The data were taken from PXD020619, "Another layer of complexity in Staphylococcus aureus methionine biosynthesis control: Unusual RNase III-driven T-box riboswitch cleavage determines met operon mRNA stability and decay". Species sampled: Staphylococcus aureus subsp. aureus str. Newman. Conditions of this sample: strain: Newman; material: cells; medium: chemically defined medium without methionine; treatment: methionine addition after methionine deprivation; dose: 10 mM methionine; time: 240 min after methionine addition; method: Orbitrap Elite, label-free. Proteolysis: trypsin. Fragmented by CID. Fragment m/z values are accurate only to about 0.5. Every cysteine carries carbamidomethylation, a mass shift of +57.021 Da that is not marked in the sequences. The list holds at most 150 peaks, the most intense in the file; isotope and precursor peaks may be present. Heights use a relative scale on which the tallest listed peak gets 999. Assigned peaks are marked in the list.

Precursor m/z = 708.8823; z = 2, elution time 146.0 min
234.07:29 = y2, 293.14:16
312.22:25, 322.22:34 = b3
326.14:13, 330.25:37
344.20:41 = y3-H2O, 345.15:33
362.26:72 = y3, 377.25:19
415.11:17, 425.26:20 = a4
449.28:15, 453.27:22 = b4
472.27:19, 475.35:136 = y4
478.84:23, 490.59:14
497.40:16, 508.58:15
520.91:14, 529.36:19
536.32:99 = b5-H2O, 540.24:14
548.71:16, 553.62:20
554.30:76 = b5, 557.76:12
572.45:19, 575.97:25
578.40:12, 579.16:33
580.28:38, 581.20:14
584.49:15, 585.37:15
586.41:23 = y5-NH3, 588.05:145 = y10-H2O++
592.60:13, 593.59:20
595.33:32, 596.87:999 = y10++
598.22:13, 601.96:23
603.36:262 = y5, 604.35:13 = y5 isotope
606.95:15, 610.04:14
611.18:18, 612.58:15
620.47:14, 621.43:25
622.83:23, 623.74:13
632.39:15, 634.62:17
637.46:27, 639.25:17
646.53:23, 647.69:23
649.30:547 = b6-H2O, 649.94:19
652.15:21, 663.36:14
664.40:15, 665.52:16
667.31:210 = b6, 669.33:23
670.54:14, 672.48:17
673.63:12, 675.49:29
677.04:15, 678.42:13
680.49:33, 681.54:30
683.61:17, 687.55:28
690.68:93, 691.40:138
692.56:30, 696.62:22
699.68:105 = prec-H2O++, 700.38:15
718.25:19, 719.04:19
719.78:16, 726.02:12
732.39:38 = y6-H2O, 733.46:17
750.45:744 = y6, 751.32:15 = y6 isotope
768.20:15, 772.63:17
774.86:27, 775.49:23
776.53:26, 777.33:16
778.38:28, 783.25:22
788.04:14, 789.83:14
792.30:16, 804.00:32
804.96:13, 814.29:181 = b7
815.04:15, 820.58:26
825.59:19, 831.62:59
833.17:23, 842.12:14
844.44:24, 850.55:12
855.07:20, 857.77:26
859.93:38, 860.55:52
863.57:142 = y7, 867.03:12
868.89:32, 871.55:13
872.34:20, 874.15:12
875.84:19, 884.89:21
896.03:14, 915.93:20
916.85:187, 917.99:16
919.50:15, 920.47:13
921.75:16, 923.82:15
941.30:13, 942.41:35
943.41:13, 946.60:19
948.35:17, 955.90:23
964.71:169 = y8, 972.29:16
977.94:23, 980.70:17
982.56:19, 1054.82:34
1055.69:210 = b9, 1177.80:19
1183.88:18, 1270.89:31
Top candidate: (pyro)-QLPMTLFQIQSK, probability 99%
Modifications: cyclisation to pyroglutamate on the N-terminus | Chemical formula: C65H105N15O18S | Monoisotopic mass: 1415.7483 Da | Error: +1.3 ppm | Explained intensity: 60% | Bond coverage: 9 of 11 | From protein: Proline--tRNA ligase (proS, A6QGG3) | Residues the ladder does not order: Q1-L2, S11-K12